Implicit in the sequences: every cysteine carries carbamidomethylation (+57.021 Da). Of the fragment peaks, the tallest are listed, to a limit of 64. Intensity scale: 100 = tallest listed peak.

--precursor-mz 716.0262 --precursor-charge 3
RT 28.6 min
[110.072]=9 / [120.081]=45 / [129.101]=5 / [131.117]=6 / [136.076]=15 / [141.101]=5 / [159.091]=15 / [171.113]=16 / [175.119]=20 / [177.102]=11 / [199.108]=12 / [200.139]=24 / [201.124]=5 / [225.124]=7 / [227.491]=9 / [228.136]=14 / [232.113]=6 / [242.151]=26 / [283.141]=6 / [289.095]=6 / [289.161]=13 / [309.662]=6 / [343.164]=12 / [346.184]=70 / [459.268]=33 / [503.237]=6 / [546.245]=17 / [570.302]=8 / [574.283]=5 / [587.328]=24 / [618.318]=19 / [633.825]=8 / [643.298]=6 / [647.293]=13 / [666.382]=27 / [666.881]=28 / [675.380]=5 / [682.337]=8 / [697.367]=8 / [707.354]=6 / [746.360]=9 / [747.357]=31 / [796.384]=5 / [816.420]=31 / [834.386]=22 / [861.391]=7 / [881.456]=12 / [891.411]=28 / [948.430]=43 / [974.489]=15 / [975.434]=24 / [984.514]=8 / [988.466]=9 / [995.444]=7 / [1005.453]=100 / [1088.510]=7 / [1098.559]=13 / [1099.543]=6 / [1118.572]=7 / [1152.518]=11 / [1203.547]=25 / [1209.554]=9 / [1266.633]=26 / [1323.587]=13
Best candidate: TPWGLSTHPAGGPAPTPSTGTR
How sure: very likely, 90%
Next best: none found
PTMs: none
Calculated monoisotopic mass: 2145.0603 Da
Precursor error: -1.7 ppm
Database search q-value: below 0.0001
Organism: Bos taurus
Measured neutral mass: 2145.057 Da
Residues the ladder does not order: T1-P2, G4-L5, S6-H8, P9-A10, P13-A14, P15-T16, P17-T21
Ions assigned: H immonium = 110.072, W immonium = 159.091, a2 = 171.113, y1 = 175.119, b2 = 199.108, internal-PAGG = 283.141, y6++ = 309.662, y6 = 618.318, y14++ = 633.825, y17++ = 796.384, y8 = 816.420, y19++ = 881.456, y20++ = 974.489, y10 = 984.514, y12 = 1098.559, y14 = 1266.633
Likely co-fragmented peptide: NIDINDVTPNCR (2+), giving b2 = 228.136, b3 = 343.164, y4 = 546.245, y5 = 647.293, y6 = 746.360, y7 = 861.391, y8 = 975.434, y9 = 1088.510, y10 = 1203.547

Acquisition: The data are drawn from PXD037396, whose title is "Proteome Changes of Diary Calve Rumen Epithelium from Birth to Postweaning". Organism of origin: Bos taurus. Sample conditions: strain: Holstein; material: rumen epithelium. Protein cleavage by trypsin. Spectra were recorded on Q Exactive HF using HCD fragmentation.